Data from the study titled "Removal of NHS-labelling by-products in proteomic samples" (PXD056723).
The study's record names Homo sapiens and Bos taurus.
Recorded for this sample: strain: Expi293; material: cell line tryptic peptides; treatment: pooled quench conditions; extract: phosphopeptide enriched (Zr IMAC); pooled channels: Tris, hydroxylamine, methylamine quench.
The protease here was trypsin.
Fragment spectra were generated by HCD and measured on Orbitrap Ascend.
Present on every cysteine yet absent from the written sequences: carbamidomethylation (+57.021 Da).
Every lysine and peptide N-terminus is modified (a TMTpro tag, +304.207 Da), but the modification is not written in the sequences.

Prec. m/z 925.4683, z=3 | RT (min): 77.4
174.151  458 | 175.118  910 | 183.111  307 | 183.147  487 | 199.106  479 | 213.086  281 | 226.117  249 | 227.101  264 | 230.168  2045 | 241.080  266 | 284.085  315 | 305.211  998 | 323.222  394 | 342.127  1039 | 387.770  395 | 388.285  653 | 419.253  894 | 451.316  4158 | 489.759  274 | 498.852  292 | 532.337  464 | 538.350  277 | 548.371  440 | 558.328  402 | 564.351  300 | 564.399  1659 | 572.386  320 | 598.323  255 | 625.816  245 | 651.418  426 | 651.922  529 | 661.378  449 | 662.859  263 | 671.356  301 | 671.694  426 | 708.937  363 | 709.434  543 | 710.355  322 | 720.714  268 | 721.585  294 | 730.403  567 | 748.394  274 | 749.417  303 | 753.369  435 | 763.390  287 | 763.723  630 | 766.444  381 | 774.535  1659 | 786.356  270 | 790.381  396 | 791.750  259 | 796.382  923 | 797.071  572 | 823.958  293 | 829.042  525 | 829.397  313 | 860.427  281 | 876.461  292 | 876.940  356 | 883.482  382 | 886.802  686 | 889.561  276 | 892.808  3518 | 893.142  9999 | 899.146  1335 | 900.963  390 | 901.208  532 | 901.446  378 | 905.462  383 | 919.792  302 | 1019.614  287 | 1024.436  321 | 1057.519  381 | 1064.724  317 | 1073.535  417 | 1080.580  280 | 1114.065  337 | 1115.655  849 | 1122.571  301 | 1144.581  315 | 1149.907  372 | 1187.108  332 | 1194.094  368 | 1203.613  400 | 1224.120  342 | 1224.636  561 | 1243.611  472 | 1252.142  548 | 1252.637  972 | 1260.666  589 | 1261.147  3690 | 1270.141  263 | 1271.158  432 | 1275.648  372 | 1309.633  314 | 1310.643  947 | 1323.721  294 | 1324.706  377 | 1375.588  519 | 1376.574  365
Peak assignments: y1 +K 451.316, y2 +I 564.399, y3++ +K 498.852, y4++ +F 572.386, y6++ +AS 651.418, y7++ +D 708.937, y8++ +D 766.444, y9++ +D 823.958, b1 +N 419.253, b2 +I 532.337, b3 +E 661.378, b4-H3PO4 730.403, b10-H3PO4 1375.588, parent-H3PO4+++ 892.808, parent-NH3+++ 919.792, whole tag 305.211, y6++ isotope 651.922, y7++ isotope 709.434, parent-H3PO4+++ isotope 893.142
Proposed peptide: NIES(+79.97)GNEDDDASFKIK
Assignment confidence: high, 99%
PTMs: phosphorylation on S4 | Formula: C98[13C]21H192N23[15N]6O43P | Precursor error: -5.8 ppm | Cleavages seen: 11 of 15 | From protein: Eukaryotic translation initiation factor 5B (EIF5B, O60841) | Location: 211-226 | Precursor neutral mass: 2773.383 Da | Cleavage: one end was not made by the enzyme | Stretches of unproven order: S4-E7, A11-S12